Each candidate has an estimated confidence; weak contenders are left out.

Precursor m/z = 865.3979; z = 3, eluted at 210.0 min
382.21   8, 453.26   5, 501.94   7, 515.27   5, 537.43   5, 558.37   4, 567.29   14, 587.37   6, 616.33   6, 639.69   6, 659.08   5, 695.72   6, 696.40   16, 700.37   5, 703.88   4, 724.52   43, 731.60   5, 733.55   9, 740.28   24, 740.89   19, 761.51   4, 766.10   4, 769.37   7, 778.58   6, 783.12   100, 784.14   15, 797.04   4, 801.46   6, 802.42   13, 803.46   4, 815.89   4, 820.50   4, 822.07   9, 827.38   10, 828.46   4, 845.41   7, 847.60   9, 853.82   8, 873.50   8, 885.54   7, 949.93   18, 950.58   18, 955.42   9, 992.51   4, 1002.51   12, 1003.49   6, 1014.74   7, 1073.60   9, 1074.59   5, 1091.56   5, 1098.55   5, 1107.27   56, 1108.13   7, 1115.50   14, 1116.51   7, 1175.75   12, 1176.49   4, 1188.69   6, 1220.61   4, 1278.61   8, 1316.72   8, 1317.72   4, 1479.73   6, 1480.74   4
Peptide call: (tmt)-DGLTWAEADQYC(cam)QMENAHLL (0.99)
Chemical formula: C109[13C]4H169N28[15N]O37S2
Calculated monoisotopic mass: 2593.1780 Da
Error: -2.4 ppm
Share of listed intensity explained: 48%
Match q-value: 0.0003
Protein's organism: Rattus norvegicus
Precursor neutral mass: 2593.172 Da
Order taken from the database: D1-L3
Peak labels: y3+ at 382.21, y4+ at 453.26, b3+ at 515.27, y9++ at 558.37, y5+ at 567.29, b4+ at 616.33, y10++ at 639.69, y6+ at 696.40, y11++ at 703.88, b11++ at 740.28, y12++ at 761.51, y13++ at 797.04, b5+ at 802.42, b5+ isotope at 803.46, b12++ at 820.50, y7+ at 827.38, y7+ isotope at 828.46, b6+ at 873.50, b14++ at 949.93, y8+ at 955.42, b7+ at 1002.51, b7+ isotope at 1003.49, b8+ at 1073.60, b8+ isotope at 1074.59, b17++ at 1107.27, y9+ at 1115.50, b18++ at 1175.75, b9+ at 1188.69, y10+ at 1278.61, b10+ at 1316.72, b10+ isotope at 1317.72, b11+ at 1479.73, b11+ isotope at 1480.74

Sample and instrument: Species: Rattus norvegicus. Recorded for this sample: strain: Han Wistar (RjHan:WI); time: 12 weeks on diet; diet: CDAA and CSAA animals mixed in one TMT plex. The peptides come from proteins digested with trypsin. The instrument was Orbitrap Fusion Lumos, and the fragmentation method was CID. The fragment scans are low resolution (about ±0.5 m/z).